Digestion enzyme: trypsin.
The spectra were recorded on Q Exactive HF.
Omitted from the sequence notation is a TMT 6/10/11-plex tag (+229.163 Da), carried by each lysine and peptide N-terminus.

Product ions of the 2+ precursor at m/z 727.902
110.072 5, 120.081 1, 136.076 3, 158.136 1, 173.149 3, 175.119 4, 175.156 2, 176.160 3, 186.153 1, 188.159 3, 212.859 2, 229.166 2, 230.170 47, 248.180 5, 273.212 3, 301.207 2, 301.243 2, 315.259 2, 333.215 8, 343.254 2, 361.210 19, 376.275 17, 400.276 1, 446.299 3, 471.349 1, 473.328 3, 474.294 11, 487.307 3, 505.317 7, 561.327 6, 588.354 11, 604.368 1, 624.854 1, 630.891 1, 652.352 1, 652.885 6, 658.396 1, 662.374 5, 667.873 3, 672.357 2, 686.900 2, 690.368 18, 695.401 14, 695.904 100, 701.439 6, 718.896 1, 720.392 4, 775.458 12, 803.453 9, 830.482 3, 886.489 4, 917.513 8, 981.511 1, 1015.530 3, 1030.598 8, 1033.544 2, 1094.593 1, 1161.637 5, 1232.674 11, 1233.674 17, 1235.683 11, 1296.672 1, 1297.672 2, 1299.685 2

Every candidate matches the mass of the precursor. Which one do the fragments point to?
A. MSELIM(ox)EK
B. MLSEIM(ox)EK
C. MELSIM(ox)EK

Answer: B

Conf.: high
Peak identities: 695.904 [parent-CH4SO++], 230.170 [intact tag], 361.210 [b1], 690.368 [b4], 376.275 [y1], 775.458 [a5], 588.354 [y3-CH4SO], 474.294 [b2], 803.453 [b5], 917.513 [y6-CH4SO], 1030.598 [y7-CH4SO], 333.215 [a1], 505.317 [y2], 701.439 [y4-CH4SO], 561.327 [b3], 662.374 [a4], 886.489 [b6-CH4SO], 1015.530 [b7-CH4SO], 830.482 [y5-CH4SO], 487.307 [y2-H2O], 446.299 [a2], 672.357 [b4-H2O], 718.896 [parent-H2O++], 652.352 [y3], 1094.593 [y7], 981.511 [y6]